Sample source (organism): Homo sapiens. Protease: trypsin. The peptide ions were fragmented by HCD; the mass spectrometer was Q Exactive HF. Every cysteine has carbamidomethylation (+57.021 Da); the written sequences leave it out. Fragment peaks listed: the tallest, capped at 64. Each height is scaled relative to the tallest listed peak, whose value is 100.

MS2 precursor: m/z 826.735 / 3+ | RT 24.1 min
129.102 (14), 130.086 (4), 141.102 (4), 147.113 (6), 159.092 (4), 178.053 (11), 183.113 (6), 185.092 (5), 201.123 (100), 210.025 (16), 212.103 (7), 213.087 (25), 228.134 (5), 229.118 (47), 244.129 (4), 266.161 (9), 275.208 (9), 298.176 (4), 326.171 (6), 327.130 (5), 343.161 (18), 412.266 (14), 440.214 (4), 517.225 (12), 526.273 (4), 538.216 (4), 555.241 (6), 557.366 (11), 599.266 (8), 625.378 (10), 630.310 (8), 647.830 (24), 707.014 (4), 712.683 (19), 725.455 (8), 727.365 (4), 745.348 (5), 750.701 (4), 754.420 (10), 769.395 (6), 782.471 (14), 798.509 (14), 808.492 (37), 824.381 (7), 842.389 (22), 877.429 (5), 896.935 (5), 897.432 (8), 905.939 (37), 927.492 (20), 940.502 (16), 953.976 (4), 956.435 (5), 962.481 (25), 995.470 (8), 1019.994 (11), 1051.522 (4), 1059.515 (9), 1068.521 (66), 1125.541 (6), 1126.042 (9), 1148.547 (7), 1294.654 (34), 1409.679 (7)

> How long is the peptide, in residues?
It contains 21 residues.

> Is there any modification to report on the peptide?
Modifications to report: none.

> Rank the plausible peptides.
#1 DLNPDIGTDKDPEQWENVHKK | 0.99

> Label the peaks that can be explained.
a2 = 201.123 | y18²⁺ = 1068.521 | b2 = 229.118 | y15²⁺ = 905.939 | y10 = 1294.654 | y16²⁺ = 962.481 | int(PD) = 213.087 | y10²⁺ = 647.830 | y18³⁺ = 712.683 | b3 = 343.161 | y7 = 940.502 | y3 = 412.266 | y1-H2O = 129.102 | y17²⁺ = 1019.994 | y6 = 754.420 | y5 = 625.378 | y2 = 275.208 | int(HK) = 266.161 | y19²⁺ isotope = 1126.042 | y18-H2O²⁺ = 1059.515 | y15-NH3²⁺ = 897.432 | int(PDIGTD) = 599.266 | int(NP) = 212.103 | y11 = 1409.679 | y1 = 147.113 | y12²⁺ = 769.395 | y19²⁺ = 1125.541 | int(PDI) = 326.171 | b5 = 555.241 | y15-H2O²⁺ = 896.935 | int(LN) = 228.134 | y14²⁺ = 877.429 | int(NPD) = 327.130 | int(PD-CO) = 185.092 | immonium W = 159.092 | y19³⁺ = 750.701 | b5-NH3 = 538.216 | b4 = 440.214 | y16-NH3²⁺ = 953.976 | int(DK) = 244.129 | y8-NH3²⁺ = 526.273 | y1-NH3 = 130.086